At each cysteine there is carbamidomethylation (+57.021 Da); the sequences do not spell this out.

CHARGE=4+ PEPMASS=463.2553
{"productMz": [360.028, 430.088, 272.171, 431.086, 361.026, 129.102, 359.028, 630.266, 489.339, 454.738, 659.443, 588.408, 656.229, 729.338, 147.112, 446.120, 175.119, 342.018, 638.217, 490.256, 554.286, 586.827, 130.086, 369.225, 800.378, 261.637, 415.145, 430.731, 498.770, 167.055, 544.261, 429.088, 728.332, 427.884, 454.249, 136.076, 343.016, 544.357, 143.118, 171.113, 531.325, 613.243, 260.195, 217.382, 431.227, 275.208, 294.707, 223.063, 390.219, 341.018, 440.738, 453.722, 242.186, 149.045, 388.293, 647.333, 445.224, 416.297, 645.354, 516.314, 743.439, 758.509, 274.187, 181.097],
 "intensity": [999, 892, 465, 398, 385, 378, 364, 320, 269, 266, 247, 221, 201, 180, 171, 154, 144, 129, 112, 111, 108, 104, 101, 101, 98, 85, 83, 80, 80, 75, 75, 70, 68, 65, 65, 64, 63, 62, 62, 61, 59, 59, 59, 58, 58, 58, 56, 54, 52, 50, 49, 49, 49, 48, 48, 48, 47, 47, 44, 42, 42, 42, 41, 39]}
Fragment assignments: 147.112 y1 +K, 260.195 y2 +I, 743.439 y7, 390.219 b8^2, 454.738 b9^2 +E, 490.256 b10^2 +A, 554.286 b11^2 +Q, 129.102 y1-18, 130.086 y1-17, 242.186 y2-18
Top candidate: RRPGGPTGEAQAQAVNIK [good, 90%]
Modifications: none
Calculated monoisotopic mass: 1848.9918 Da
Precursor mass error: +0.1 ppm
Matched intensity: 15%
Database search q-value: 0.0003
Organism: Mus musculus
Neutral mass: 1848.992 Da
Apparently also in the isolation window: KSPDSDVAVTLKK, 3+, precursor 463.26. Ions: 275.208 y2, 388.293 y3, 489.339 y4, 588.408 y5, 659.443 y6, 729.338 b7, 758.509 y7, 800.378 b8

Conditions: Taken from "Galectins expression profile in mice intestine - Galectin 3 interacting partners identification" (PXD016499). Origin (species): Mus musculus. Experimental condition: strain: C57BL/6; material: jejunum enterocytes. The digestion used trypsin. Precursor fragmentation: HCD.